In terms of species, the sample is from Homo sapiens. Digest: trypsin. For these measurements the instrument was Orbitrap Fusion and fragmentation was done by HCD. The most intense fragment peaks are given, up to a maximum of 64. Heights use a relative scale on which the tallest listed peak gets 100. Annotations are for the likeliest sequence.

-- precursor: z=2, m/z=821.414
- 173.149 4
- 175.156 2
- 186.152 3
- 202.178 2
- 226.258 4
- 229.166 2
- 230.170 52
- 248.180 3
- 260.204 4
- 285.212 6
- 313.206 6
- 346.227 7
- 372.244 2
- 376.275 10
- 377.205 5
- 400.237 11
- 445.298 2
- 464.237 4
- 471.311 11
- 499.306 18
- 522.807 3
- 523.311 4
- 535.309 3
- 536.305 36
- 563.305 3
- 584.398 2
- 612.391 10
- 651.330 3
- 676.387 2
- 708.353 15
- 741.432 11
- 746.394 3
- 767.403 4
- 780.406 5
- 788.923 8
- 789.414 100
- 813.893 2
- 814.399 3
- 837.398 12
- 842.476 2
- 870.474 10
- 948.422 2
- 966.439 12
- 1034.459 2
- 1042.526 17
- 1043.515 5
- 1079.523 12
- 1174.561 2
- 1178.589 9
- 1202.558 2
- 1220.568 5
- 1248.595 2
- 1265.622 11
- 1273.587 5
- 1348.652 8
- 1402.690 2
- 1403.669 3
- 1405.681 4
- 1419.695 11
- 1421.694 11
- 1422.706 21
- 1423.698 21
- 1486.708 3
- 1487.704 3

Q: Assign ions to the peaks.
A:
ion	m/z
y1 +K[TMT6plex]	376.275
y2 +C[Carbamidomethyl]	536.305
y3 +D	651.330
y4 +G	708.353
y5 +E	837.398
y6 +E	966.439
y7 +I	1079.523
y8 +V	1178.589
y9 +S	1265.622
b1 +[TMT6plex]-M[Oxidation]	377.205
b2 +S	464.237
b3 +V	563.305
b4 +I	676.387
y6-H2O	948.422
y9-NH3	1248.595
b2-CH4SO	400.237
b3-CH4SO	499.306
b4-CH4SO	612.391
b5-CH4SO	741.432
b6-CH4SO	870.474
b8-CH4SO	1042.526
b9-CH4SO	1202.558
a3	535.309
precursor-CH4SO^2	789.414
whole tag	230.170

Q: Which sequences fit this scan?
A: [TMT6plex]-M[Oxidation]SVIEEGDC[Carbamidomethyl]K[TMT6plex] 99%

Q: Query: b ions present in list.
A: b1, b2, b3 and b4.

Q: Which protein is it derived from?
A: Glycogen phosphorylase, brain form (PYGB, P11216), residues 429 to 438.